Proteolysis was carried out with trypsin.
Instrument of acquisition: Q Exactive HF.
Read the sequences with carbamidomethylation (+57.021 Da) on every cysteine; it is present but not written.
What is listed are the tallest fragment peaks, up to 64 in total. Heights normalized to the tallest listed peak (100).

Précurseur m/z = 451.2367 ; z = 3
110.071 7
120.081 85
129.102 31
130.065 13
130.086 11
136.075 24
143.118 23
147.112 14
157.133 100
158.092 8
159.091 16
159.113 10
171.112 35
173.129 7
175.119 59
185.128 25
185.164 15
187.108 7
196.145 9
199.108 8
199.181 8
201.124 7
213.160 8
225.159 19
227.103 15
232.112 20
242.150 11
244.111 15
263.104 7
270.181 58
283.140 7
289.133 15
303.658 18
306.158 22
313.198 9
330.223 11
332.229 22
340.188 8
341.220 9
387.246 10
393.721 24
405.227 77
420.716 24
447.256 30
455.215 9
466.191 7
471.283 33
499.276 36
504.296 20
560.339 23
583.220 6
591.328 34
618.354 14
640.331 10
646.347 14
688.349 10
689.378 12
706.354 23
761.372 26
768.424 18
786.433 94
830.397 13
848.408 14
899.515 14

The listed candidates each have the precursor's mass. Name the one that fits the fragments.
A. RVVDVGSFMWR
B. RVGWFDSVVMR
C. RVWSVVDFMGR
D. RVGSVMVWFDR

Option B.

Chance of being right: 99%
Fragment annotation:
120.081,b2-NH3^2+
405.227,y3
175.119,y1
499.276,b4
591.328,y5
471.283,a4
761.372,b6
706.354,y6
306.158,y2
504.296,y4
159.091,imm(W)
289.133,y2-NH3
646.347,b5
618.354,a5
848.408,b7
830.397,b7-H2O
688.349,y6-H2O
313.198,b3
158.092,y1-NH3